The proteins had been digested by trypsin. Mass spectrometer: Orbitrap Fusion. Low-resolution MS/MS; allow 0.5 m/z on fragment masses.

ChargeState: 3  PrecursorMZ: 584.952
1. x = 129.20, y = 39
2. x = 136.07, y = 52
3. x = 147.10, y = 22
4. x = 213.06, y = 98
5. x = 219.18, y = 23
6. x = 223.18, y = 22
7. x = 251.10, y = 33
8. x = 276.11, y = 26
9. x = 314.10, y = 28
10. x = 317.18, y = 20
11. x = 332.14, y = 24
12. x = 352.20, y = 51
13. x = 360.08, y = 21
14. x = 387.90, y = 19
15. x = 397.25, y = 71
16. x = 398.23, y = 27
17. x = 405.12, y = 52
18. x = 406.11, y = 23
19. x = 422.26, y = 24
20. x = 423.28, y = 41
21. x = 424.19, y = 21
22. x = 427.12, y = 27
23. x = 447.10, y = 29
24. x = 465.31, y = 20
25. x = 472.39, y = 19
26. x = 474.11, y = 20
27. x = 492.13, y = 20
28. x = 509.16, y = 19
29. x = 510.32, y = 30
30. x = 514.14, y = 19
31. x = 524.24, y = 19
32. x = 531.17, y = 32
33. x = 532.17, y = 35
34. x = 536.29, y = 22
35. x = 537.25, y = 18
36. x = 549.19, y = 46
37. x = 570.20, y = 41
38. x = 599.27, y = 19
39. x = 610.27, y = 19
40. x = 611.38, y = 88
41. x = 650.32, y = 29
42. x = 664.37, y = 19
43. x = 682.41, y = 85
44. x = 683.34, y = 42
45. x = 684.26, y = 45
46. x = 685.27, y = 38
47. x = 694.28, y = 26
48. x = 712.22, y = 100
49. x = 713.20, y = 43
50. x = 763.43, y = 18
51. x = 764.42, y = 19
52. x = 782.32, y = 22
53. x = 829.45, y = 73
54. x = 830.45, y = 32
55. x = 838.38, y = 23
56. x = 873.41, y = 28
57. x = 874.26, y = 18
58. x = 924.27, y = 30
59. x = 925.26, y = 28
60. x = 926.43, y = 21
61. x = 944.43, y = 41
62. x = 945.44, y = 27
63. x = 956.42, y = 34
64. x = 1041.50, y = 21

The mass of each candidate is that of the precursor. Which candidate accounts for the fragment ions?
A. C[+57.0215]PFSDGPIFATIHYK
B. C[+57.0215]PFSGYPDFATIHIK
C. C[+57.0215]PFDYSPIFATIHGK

B, which is C[+57.0215]PFSGYPDFATIHIK. Matches (b and y ions) = 6 for A, 14 for B and 6 for C.

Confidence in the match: 0.99
Interpreted peaks: 136.07: immonium Y | 147.10: y1 | 397.25: y3 | 398.23: y3 isotope | 405.12: b3 or b7 2+ | 474.11: b4-H2O | 492.13: b4 | 510.32: y4 | 531.17: b5-H2O | 536.29: b9 2+ | 549.19: b5 | 611.38: y5 | 664.37: y6-H2O | 682.41: y6 | 683.34: y6 isotope | 694.28: b6-H2O | 712.22: b6 | 713.20: b6 isotope | 829.45: y7 | 830.45: y7 isotope | 924.27: b8 | 944.43: y8 | 945.44: y8 isotope | 1041.50: y9